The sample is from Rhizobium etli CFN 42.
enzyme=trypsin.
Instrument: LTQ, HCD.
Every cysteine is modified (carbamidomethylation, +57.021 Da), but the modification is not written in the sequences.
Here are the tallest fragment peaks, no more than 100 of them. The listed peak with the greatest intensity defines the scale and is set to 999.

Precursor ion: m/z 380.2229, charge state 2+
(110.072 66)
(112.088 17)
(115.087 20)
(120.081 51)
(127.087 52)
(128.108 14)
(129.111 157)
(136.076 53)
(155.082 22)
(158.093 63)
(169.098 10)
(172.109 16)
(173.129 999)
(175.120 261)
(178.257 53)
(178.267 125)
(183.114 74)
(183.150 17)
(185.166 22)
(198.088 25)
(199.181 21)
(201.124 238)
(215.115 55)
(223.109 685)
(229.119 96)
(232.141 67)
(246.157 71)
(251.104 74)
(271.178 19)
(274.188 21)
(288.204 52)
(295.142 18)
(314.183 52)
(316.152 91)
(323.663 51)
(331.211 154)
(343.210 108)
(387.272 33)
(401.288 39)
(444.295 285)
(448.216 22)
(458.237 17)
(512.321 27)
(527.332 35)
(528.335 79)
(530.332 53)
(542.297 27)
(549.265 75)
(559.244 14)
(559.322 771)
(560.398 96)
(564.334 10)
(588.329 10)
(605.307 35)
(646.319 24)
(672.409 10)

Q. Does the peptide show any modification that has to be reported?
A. No, nothing to report.

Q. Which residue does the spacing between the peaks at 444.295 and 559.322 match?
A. Spacing 115.027 -> aspartate (D), residue mass 115.027.

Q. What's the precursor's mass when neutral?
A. 758.431 Da, calculated as (m/z − 1.00728) × 2.

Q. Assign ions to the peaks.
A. 175.120 = y1 | 232.141 = y2 | 331.211 = y3 | 444.295 = y4 | 559.322 = y5 | 672.409 = y6 | 201.124 = b2 | 316.152 = b3 | 158.093 = y1-NH3 | 215.115 = y2-NH3 | 314.183 = y3-NH3 | 542.297 = y5-NH3 | 183.114 = b2-H2O | 173.129 = a2 | 229.119 = internal-LD | 112.088 = immonium R-NH3

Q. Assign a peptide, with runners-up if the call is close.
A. SLDIVGR
Estimated probability: 99%

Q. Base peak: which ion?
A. The peak at m/z 173.129 is the ion a2, which here means the first 2 residues (SL), charge 1+, minus CO.